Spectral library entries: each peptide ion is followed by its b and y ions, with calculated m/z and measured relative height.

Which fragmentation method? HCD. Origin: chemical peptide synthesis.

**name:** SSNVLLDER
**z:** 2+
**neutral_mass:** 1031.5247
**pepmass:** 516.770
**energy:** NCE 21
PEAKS
175.071 130 = b_2+
175.119 30 = y_1+
289.114 260 = b_3+
304.162 160 = y_2+
388.183 480 = b_4+
419.188 240 = y_3+
429.738 140 = y_7++
501.267 170 = b_5+
532.273 549 = y_4+
614.351 50 = b_6+
645.357 999 = y_5+
729.378 20 = b_7+
744.425 170 = y_6+
858.468 140 = y_7+
//

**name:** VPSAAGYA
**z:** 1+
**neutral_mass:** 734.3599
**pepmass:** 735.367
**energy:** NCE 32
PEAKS
197.128 470 = b_2+
253.118 230 = y_2+
284.160 360 = b_3+
310.140 110 = y_3+
355.198 699 = b_4+
381.177 50 = y_4+
426.235 729 = b_5+
452.214 100 = y_5+
483.256 599 = b_6+
636.299 999 = y_7+
646.320 350 = b_7+
//

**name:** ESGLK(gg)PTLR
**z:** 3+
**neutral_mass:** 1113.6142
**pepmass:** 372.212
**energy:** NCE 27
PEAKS
175.119 70 = y_1+
217.082 10 = b_2+
243.655 200 = y_4++
274.103 20 = b_3+
288.203 50 = y_2+
364.724 60 = y_5++
387.187 10 = b_4+
389.251 160 = y_3+
486.303 999 = y_4+
728.441 10 = y_5+
//

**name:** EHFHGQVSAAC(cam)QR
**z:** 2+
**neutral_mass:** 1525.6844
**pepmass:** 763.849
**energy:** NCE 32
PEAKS
175.119 70 = y_1+
267.109 569 = b_2+
303.178 20 = y_2+
414.177 529 = b_3+
463.208 50 = y_3+
534.245 80 = y_4+
551.236 110 = b_4+
557.265 450 = y_10++
605.282 90 = y_5+
608.258 40 = b_5+
630.799 290 = y_11++
692.314 340 = y_6+
699.328 190 = y_12++
736.316 60 = b_6+
791.383 240 = y_7+
835.385 60 = b_7+
919.441 150 = y_8+
922.417 10 = b_8+
976.463 999 = y_9+
993.454 10 = b_9+
1064.491 20 = b_10+
1113.522 639 = y_10+
1260.590 290 = y_11+
//

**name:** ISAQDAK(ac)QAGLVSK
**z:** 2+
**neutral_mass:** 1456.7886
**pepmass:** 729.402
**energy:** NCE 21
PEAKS
147.113 110 = y_1+
201.123 120 = b_2+
234.145 769 = y_2+
272.160 30 = b_3+
333.213 400 = y_3+
400.219 250 = b_4+
446.297 90 = y_4+
503.319 360 = y_5+
515.246 190 = b_5+
563.299 20 = b_11++
574.356 320 = y_6+
586.283 130 = b_6+
593.825 390 = y_11++
612.833 20 = b_12++
629.344 999 = y_12++
672.859 390 = y_13++
702.414 460 = y_7+
756.389 180 = b_7+
872.520 400 = y_8+
884.447 150 = b_8+
943.557 290 = y_9+
955.484 160 = b_9+
1012.506 80 = b_10+
1058.584 500 = y_10+
1125.590 210 = b_11+
1186.643 110 = y_11+
1224.658 360 = b_12+
1257.680 80 = y_12+
1311.690 60 = b_13+
1344.712 40 = y_13+
//

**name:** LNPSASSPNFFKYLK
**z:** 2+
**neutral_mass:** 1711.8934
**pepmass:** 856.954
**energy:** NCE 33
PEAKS
147.113 160 = y_1+
228.134 470 = b_2+
260.197 130 = y_2+
325.187 20 = b_3+
423.260 160 = y_3+
483.256 20 = b_5+
528.797 70 = y_8++
551.355 160 = y_4+
572.313 20 = y_9++
615.830 20 = y_10++
651.348 110 = y_11++
694.864 130 = y_12++
698.424 130 = y_5+
743.390 999 = y_13++
800.412 60 = y_14++
845.492 60 = y_6+
959.535 50 = y_7+
1056.588 709 = y_8+
1143.620 300 = y_9+
1230.652 440 = y_10+
1301.689 230 = y_11+
1388.721 200 = y_12+
1485.774 260 = y_13+
//

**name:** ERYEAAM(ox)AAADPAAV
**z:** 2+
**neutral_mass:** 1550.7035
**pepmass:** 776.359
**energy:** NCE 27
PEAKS
118.086 30 = y_1+
189.123 150 = y_2+
260.160 30 = y_3+
286.151 20 = b_2+
357.213 769 = y_4+
434.187 50 = b_7++
469.705 180 = b_8++
472.240 120 = y_5+
505.224 210 = b_9++
540.743 100 = b_10++
543.277 20 = y_6+
578.257 50 = b_4+
598.256 310 = b_11++
614.314 20 = y_7+
646.782 420 = b_12++
649.294 60 = b_5+
682.301 290 = b_13++
685.352 30 = y_8+
717.820 170 = b_14++
720.331 80 = b_6+
867.367 140 = b_7+
938.404 140 = b_8+
1009.441 190 = b_9+
1080.478 340 = b_10+
1195.505 999 = b_11+
1363.595 90 = b_13+
1434.632 10 = b_14+
//

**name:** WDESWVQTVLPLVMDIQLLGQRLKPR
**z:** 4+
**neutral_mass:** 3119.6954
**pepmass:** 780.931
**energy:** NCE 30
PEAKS
272.172 10 = y_2+
302.114 30 = b_2+
427.770 20 = y_7++
431.156 30 = b_3+
518.188 20 = b_4+
540.854 10 = y_9++
604.883 30 = y_10++
626.377 270 = y_16+++
661.425 100 = y_11++
664.071 60 = y_17+++
704.267 40 = b_5+
718.938 90 = y_12++
784.459 200 = y_13++
803.336 50 = b_6+
833.993 180 = y_14++
890.535 70 = y_15++
939.061 999 = y_16++
995.603 180 = y_17++
1032.442 40 = b_8+
1045.138 40 = y_18++
1095.661 40 = y_19++
1131.510 30 = b_9+
1159.691 20 = y_20++
1244.595 10 = b_10+
//

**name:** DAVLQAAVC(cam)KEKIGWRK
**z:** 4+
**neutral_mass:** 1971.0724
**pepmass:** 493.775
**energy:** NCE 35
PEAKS
147.113 190 = y_1+
187.071 719 = b_2+
286.140 240 = b_3+
303.214 20 = y_2+
330.203 40 = y_5++
394.250 40 = y_6++
399.224 30 = b_4+
402.225 20 = y_9+++
435.248 20 = y_10+++
458.772 30 = y_7++
458.927 60 = y_11+++
476.262 50 = b_13+++
482.606 140 = y_12+++
489.293 40 = y_3+
522.819 50 = y_8++
525.293 90 = y_13+++
546.315 280 = y_4+
562.987 250 = y_14+++
593.300 60 = b_11++
596.010 60 = y_15+++
598.320 20 = b_6+
602.835 290 = y_9++
652.369 280 = y_10++
659.399 180 = y_5+
687.887 360 = y_11++
723.406 999 = y_12++
787.435 340 = y_13++
835.440 20 = b_15++
843.977 60 = y_14++
916.536 60 = y_7+
1044.631 30 = y_8+
1204.662 30 = y_9+
//

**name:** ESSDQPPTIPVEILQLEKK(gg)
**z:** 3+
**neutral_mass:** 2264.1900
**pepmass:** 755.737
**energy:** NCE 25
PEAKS
217.082 20 = b_2+
261.156 50 = y_1+
304.114 10 = b_3+
389.251 50 = y_2+
419.141 40 = b_4+
436.764 20 = y_6++
493.306 10 = y_7++
518.293 70 = y_3+
547.199 130 = b_5+
631.377 100 = y_4+
644.252 20 = b_6+
655.888 160 = y_10++
712.430 20 = y_11++
759.436 100 = y_5+
811.480 100 = y_13++
842.353 20 = b_8+
860.006 999 = y_14++
872.520 80 = y_6+
924.035 10 = y_15++
955.437 80 = b_9+
985.604 30 = y_7+
1025.065 10 = y_17++
1114.647 30 = y_8+
1280.600 20 = b_12+
1310.768 70 = y_10+
//

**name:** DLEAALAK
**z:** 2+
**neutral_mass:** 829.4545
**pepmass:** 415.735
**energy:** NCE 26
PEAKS
147.113 50 = y_1+
218.150 180 = y_2+
229.118 270 = b_2+
331.234 90 = y_3+
358.161 40 = b_3+
358.221 30 = y_7++
402.271 100 = y_4+
473.308 400 = y_5+
602.351 999 = y_6+
715.435 10 = y_7+
//